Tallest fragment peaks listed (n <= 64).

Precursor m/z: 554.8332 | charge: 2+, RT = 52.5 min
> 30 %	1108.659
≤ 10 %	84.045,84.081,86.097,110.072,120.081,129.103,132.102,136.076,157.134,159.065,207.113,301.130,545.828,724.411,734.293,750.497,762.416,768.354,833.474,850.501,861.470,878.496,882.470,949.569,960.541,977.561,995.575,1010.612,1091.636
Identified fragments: y1+ +L 132.10; y6+ 750.50; b7+ 878.50; b8+ +V 977.56; b6-NH3+ 724.41; b7-NH3+ 861.47; b8-NH3+ 960.54; a7+ 850.50; a8+ 949.57; precursor-H2O++ 545.83; precursor+ 1108.66; L/I immonium 86.10; H immonium 110.07
Assignment: SRDRLIHVL (highly likely, 90%)
Modified residues: none | Molecular formula: C48H85N17O13 | Calculated mass: 1107.6513 Da | Explained intensity: 74% | Bond coverage: 3 of 8 | Measured neutral mass: 1107.652 Da | Order not shown by the fragments: S1-D3, R4-H7

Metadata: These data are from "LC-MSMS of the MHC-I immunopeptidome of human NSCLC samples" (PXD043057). Sample from Homo sapiens. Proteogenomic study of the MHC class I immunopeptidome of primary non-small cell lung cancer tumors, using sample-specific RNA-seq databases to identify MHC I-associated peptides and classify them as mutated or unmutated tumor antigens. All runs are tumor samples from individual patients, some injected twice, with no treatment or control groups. Sample details: material: lung tumor tissue; clinical group: non-small cell lung carcinoma; extract: MHC class I immunoprecipitation (W6/32), eluted peptides. The peptides went into the measurement without being digested by a protease. MS instrument: orbitrap.